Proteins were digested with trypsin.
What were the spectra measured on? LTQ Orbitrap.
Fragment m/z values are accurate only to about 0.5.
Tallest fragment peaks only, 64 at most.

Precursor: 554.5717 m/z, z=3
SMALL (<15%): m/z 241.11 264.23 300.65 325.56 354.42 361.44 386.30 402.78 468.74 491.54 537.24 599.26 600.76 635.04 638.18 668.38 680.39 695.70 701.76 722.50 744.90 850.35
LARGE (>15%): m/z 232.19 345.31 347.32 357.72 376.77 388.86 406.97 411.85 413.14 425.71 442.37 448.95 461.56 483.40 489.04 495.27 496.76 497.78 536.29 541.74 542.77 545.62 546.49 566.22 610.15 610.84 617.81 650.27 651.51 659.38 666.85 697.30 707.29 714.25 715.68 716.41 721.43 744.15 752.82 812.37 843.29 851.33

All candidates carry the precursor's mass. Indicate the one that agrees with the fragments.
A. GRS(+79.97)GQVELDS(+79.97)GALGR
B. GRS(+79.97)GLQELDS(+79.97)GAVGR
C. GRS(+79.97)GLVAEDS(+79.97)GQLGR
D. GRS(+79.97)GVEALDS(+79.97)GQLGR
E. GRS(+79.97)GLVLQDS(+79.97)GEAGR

(C)
Matching b and y ions: 6 for A, 4 for B, 16 for C, 13 for D and 8 for E.

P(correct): 99%
Fragment assignments:
232.19 → y2
345.31 → y3
361.44 → b7^2+
376.77 → b8-H3PO4^2+
406.97 → y7^2+
425.71 → b8^2+
483.40 → b9^2+
546.49 → b11-H3PO4^2+
650.27 → b6
659.38 → b12^2+
666.85 → b13-H3PO4^2+
697.30 → y6
715.68 → b13^2+
721.43 → b7
722.50 → b7 isotope
744.15 → b14^2+
812.37 → y7
850.35 → b8